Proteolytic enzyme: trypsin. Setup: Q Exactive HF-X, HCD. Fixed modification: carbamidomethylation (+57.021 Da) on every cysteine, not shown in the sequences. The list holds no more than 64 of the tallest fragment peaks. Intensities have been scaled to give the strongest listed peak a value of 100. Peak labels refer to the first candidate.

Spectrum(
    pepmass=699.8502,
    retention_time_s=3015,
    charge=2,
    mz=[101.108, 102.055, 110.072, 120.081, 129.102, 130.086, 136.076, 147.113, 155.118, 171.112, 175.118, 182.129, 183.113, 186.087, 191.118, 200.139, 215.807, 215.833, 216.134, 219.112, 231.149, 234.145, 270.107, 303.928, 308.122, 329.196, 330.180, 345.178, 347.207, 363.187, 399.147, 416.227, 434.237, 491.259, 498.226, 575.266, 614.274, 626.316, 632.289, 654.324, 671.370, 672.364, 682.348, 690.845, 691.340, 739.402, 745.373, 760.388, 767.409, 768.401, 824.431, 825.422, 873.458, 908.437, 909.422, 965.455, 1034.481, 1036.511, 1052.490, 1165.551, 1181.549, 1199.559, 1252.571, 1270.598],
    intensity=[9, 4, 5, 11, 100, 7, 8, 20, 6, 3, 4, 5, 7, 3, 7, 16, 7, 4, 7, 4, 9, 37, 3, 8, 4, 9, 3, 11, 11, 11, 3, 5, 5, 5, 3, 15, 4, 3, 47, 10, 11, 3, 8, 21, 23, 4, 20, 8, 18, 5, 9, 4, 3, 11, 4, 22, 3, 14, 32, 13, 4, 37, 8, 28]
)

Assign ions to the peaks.
101.108 (a1); 102.055 (Imm-E); 120.081 (Imm-F); 129.102 (y1-H2O); 130.086 (y1-NH3); 136.076 (Imm-Y); 147.113 (y1); 171.112 (int. LG); 182.129 (b2-H2O); 183.113 (b2-NH3); 191.118 (int. AF-CO); 200.139 (b2); 216.134 (y2-H2O); 219.112 (int. AF); 234.145 (y2); 270.107 (int. GPD); 308.122 (int. SGY); 329.196 (b3-H2O); 330.180 (b3-NH3); 345.178 (y3-H2O); 347.207 (b3); 363.187 (y3); 416.227 (b4-H2O); 434.237 (b4); 491.259 (b5); 575.266 (y5); 614.274 (y6-H2O); 632.289 (y6); 654.324 (b6); 690.845 (precursor-H2O++); 691.340 (precursor-NH3++); 745.373 (y7); 767.409 (b7); 824.431 (b8); 908.437 (y8); 965.455 (y9); 1034.481 (y10-H2O); 1036.511 (b10); 1052.490 (y10); 1165.551 (b11); 1181.549 (y11-H2O); 1199.559 (y11); 1270.598 (y12)

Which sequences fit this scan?
KAFSGYLGPDESK
Estimated probability: 0.99

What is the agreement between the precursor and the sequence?
Calc. m/z 699.8486, error +2.3 ppm.